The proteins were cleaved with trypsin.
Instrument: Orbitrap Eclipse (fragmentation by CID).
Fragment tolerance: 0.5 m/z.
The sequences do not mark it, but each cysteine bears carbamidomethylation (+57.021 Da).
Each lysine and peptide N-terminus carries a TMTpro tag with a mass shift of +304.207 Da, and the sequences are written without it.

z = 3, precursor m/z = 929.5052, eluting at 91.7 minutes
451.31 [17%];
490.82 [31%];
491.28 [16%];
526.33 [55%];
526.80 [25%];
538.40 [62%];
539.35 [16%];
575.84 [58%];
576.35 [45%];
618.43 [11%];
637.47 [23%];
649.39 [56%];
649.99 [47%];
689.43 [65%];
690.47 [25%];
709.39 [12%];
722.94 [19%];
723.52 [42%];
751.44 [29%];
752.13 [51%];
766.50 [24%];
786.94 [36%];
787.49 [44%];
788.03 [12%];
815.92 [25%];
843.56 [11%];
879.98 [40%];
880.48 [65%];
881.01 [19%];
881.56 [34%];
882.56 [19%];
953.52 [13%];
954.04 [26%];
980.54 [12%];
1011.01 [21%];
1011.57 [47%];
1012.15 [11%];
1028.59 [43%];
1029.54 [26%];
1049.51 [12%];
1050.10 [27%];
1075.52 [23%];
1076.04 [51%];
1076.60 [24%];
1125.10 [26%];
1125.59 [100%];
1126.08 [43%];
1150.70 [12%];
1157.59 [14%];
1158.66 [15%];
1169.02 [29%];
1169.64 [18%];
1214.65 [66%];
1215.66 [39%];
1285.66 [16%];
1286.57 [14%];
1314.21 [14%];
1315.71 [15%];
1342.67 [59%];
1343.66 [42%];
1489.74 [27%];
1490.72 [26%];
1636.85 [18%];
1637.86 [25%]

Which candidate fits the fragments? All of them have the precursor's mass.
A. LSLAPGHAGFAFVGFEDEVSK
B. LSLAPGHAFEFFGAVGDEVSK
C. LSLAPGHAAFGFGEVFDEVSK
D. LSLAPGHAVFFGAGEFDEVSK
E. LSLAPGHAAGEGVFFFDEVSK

D
How many b and y ions does each candidate match? 21 for A, 18 for B, 20 for C, 32 for D and 20 for E.

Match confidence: very strong
What each peak is: 451.31: y1; 538.40: y2; 637.47: y3; 766.50: y4; 881.56: y5; 1028.59: y6; 1157.59: y7; 1214.65: y8; 1285.66: y9; 1342.67: y10; 1489.74: y11; 1636.85: y12; 1049.51: y17²⁺; 618.43: b3; 689.43: b4; 843.56: b6; 980.54: b7; 490.82: b7²⁺; 526.33: b8²⁺; 1150.70: b9; 575.84: b9²⁺; 649.39: b10²⁺; 722.94: b11²⁺; 751.44: b12²⁺; 786.94: b13²⁺; 815.92: b14²⁺; 879.98: b15²⁺; 953.52: b16²⁺; 1011.01: b17²⁺; 1076.04: b18²⁺; 1125.10: b19²⁺; 1169.02: b20²⁺; 539.35: y2 M+1; 690.47: b4 M+1; 882.56: y5 M+1; 1029.54: y6 M+1; 1215.66: y8 M+1; 1286.57: y9 M+1; 1343.66: y10 M+1; 1490.72: y11 M+1